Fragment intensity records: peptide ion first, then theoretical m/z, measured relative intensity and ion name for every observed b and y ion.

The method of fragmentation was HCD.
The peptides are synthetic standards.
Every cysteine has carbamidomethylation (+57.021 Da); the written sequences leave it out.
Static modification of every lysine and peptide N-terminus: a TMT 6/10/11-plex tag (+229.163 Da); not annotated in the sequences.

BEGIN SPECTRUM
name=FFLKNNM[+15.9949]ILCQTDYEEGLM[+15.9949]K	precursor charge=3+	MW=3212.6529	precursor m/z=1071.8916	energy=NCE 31
#m/z	Int.	ion
376.28	50	y(1)+
377.24	30	b(1)+
497.83	20	b(4)++
523.31	40	y(2)+
524.31	20	b(2)+
554.85	10	b(5)++
611.87	30	b(6)++
636.40	10	y(3)+
637.39	20	b(3)+
685.39	70	b(7)++
693.42	60	y(4)+
741.93	100	b(8)++
798.47	110	b(9)++
822.46	50	y(5)+
878.49	60	b(10)++
942.52	60	b(11)++
951.50	50	y(6)+
993.04	40	b(12)++
994.65	10	b(4)+
1050.55	999	b(13)++
1114.57	70	y(7)+
1132.09	30	b(14)++
1196.61	50	b(15)++
1222.73	10	b(6)+
1229.59	70	y(8)+
1261.13	30	b(16)++
1289.64	20	b(17)++
1330.64	40	y(9)+
1346.18	20	b(18)++
1458.70	20	y(10)+
1482.85	10	b(8)+
1595.94	10	b(9)+
1618.73	30	y(11)+
1731.81	10	y(12)+
END SPECTRUM

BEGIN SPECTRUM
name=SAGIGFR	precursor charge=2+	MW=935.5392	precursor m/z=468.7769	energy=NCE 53
#m/z	Int.	ion
175.12	769	y(1)+
317.20	390	b(1)+
322.19	50	y(2)+
379.21	70	y(3)+
388.24	460	b(2)+
445.26	999	b(3)+
492.29	20	y(4)+
549.31	30	y(5)+
558.34	90	b(4)+
615.37	50	b(5)+
620.35	20	y(6)+
END SPECTRUM

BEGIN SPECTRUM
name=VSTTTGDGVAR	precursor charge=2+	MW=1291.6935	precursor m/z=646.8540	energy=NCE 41
#m/z	Int.	ion
175.12	450	y(1)+
246.16	50	y(2)+
329.24	250	b(1)+
402.25	999	y(4)+
416.27	110	b(2)+
517.32	80	b(3)+
574.29	30	y(6)+
618.37	120	b(4)+
675.34	50	y(7)+
719.41	70	b(5)+
877.44	50	y(9)+
891.46	300	b(7)+
948.48	320	b(8)+
964.47	290	y(10)+
1047.55	70	b(9)+
END SPECTRUM

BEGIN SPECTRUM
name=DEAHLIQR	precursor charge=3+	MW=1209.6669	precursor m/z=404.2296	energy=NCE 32
#m/z	Int.	ion
175.12	232	y(1)+
303.18	174	y(2)+
333.71	116	y(5)++
341.67	221	b(4)++
345.20	186	b(1)+
398.21	35	b(5)++
416.26	546	y(3)+
474.24	662	b(2)+
529.35	685	y(4)+
545.28	999	b(3)+
666.40	58	y(5)+
682.34	105	b(4)+
END SPECTRUM